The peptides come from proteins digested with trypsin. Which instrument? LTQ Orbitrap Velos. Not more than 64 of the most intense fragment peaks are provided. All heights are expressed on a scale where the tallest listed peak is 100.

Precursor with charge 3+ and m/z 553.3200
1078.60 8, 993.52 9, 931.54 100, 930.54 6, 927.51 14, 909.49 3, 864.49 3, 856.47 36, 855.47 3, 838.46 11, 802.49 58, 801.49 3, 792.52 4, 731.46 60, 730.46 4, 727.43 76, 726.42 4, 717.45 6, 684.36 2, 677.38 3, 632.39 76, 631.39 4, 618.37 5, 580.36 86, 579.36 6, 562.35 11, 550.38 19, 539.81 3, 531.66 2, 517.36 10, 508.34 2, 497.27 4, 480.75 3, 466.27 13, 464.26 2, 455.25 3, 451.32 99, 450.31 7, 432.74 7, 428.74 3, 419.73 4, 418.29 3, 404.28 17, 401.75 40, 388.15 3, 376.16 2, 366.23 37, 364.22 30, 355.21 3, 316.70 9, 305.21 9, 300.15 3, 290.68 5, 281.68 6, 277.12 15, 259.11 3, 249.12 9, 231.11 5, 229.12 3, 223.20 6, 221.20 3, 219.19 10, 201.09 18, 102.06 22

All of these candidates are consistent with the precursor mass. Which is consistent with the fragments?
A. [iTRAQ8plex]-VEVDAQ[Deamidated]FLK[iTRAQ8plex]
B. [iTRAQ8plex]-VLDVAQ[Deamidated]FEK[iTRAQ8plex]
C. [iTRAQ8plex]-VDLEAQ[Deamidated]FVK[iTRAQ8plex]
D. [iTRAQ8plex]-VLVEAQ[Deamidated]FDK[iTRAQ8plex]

Pick B, [iTRAQ8plex]-VLDVAQ[Deamidated]FEK[iTRAQ8plex]. Count of matched b and y ions: 3 for A, 16 for B, 4 for C and 3 for D.

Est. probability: 99%
Annotated peaks: imm(E) 102.06; int AQ[Deamidated] 201.09; int LD 229.12; int Q[Deamidated]F-CO 249.12; int Q[Deamidated]F 277.12; y2-H2O 2+ 281.68; y2 2+ 290.68; int VAQ[Deamidated] 300.15; intact tag 305.21; y3-H2O 2+ 355.21; y3 2+ 364.22; b1 404.28; y4-H2O 2+ 419.73; y4 2+ 428.74; y1 451.32; y5-H2O 2+ 455.25; y5 2+ 464.26; b2 517.36; y2-H2O 562.35; y2 580.36; b3 632.39; y3 727.43; b4 731.46; b5 802.49; y4-H2O 838.46; y4 856.47; y5-H2O 909.49; y5 927.51; b6 931.54; b7 1078.60